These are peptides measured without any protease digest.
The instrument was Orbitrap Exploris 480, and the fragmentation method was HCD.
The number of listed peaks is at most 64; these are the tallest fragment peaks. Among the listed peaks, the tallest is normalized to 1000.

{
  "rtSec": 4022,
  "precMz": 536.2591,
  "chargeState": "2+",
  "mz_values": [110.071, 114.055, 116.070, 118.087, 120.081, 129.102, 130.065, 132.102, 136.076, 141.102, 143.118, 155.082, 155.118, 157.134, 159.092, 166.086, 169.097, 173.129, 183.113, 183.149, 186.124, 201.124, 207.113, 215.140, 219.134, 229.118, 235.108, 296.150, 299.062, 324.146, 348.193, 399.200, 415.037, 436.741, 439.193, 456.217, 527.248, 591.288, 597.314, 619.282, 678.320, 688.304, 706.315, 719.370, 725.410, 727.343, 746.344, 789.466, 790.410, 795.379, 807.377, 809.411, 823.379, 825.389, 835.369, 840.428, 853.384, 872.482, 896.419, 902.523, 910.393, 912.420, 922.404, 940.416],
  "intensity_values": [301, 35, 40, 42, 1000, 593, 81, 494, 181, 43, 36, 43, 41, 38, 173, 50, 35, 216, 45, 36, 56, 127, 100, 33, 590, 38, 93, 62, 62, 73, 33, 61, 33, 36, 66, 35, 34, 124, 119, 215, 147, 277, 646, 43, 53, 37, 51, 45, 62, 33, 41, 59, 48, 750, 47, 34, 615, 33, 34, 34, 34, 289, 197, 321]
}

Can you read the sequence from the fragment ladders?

Precursor m/z 536.2591, charge 2+, neutral mass 1070.504 Da.

b series (read from the N-terminus; start 1.007, a proton):
b1 114.055: +113.048 = A with the terminal +42.01
b3 399.200: +285.145 = a gap that could be E + R, or V + W
b4 456.217: +57.017 = G
b5 619.282: +163.065 = Y
b6 706.315: +87.033 = S
b7 853.384: +147.069 = F
b8 940.416: +87.032 = S
What remains between the final b ion and the whole peptide (MH+, less water)? 113.08 = L/I

The steps fix [+42.0106]-A[285.145 Da]GYSFSL, where a mass stands for residues that they leave open. I and L are not distinguished.

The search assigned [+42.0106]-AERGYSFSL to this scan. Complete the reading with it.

285.145 Da is ER, whose residues add up to 285.144.
Whole peptide: calculated 1070.503 Da, measured 1070.504.

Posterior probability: 99%
Fragment ions: 114.055 is b1, 120.081 is imm(F), 132.102 is y1, 136.076 is imm(Y), 201.124 is y2-H2O, 207.113 is SF-CO internal, 219.134 is y2, 235.108 is SF internal, 348.193 is y3-H2O, 399.200 is b3, 439.193 is b4-NH3, 456.217 is b4, 591.288 is a5, 619.282 is b5, 678.320 is a6, 688.304 is b6-H2O, 706.315 is b6, 825.389 is a7, 835.369 is b7-H2O, 853.384 is b7, 912.420 is a8, 922.404 is b8-H2O, 940.416 is b8